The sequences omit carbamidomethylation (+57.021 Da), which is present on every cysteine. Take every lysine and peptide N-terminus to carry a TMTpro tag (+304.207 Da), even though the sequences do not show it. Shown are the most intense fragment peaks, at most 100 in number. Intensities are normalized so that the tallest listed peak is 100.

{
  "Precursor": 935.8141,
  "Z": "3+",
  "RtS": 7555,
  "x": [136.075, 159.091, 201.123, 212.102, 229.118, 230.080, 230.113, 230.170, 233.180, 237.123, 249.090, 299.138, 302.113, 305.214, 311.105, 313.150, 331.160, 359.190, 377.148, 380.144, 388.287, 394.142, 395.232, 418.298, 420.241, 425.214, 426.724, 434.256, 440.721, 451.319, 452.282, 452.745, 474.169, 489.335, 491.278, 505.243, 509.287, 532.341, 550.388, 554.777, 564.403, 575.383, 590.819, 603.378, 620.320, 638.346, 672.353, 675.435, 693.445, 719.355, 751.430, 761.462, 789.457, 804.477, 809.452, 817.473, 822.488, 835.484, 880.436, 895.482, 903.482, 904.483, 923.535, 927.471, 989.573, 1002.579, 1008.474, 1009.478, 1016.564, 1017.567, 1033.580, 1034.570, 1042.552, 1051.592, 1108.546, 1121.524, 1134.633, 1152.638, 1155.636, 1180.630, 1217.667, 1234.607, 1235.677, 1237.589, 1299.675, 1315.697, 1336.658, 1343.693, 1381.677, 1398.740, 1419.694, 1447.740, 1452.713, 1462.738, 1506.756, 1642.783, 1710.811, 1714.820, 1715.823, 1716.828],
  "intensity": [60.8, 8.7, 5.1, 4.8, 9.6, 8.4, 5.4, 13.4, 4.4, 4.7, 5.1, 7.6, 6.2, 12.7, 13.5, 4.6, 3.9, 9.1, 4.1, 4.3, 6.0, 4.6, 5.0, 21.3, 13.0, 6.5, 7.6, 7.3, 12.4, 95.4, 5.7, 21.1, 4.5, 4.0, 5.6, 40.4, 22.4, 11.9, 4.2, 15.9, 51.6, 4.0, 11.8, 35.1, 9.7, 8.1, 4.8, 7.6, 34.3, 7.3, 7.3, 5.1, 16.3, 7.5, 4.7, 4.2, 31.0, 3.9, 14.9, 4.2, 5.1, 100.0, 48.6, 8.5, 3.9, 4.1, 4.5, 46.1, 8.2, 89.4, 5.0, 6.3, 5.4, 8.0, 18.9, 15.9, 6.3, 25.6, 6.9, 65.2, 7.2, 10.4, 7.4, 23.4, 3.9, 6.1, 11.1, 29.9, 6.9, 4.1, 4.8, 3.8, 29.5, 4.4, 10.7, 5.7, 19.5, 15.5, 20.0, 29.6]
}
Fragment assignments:
| m/z | ion |
|---|---|
| 451.32 | y1 |
| 564.40 | y2 |
| 693.45 | y3 |
| 822.49 | y4 |
| 923.54 | y5 |
| 1051.59 | y6 |
| 1152.64 | y7 |
| 1299.68 | y8 |
| 1462.74 | y9 |
| 418.30 | b1 |
| 532.34 | b2 |
| 603.38 | b3 |
| 789.46 | b4 |
| 904.48 | b5 |
| 1017.57 | b6 |
| 1180.63 | b7 |
| 1343.69 | b8 |
| 1506.76 | b9 |
| 675.44 | y3-H2O |
| 804.48 | y4-H2O |
| 1033.58 | y6-H2O |
| 1034.57 | y6-NH3 |
| 1134.63 | y7-H2O |
| 1235.68 | y8-CH4SO |
| 1398.74 | y9-CH4SO |
| 575.38 | a3 |
| 761.46 | a4 |
| 989.57 | a6 |
| 1315.70 | a8 |
| 201.12 | internal-DL-CO |
| 212.10 | internal-TQ-H2O |
| 229.12 | internal-DL |
| 230.11 | internal-TQ |
| 249.09 | internal-M[Oxidation]T |
| 302.11 | internal-WD |
| 311.11 | internal-YM[Oxidation] |
| 313.15 | internal-TQT-H2O |
| 331.16 | internal-TQT |
| 377.15 | internal-M[Oxidation]TQ |
| 474.17 | internal-YYM[Oxidation] |
| 136.08 | imm Y |
| 159.09 | imm W |
| 305.21 | tag ion |
First choice: INAWDLYYYM[Oxidation]TQTEELK
Conf.: 0.99
Other contenders: none found
Calculated monoisotopic mass: 2804.4228 Da | Matched intensity: 59% | Cleavages seen: 16 of 16 | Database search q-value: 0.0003 | Protein match: Neurolysin, mitochondrial (NLN, Q9BYT8) | Measured neutral mass: 2804.420 Da | Stretches of unproven order: none

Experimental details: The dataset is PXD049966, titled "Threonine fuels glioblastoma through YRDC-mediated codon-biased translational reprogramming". The material is from Homo sapiens. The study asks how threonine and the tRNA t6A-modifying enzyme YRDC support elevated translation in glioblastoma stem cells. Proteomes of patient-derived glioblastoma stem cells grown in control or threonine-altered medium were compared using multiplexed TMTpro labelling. Protease used: trypsin. Instrument: Orbitrap Fusion Lumos; fragmentation: HCD.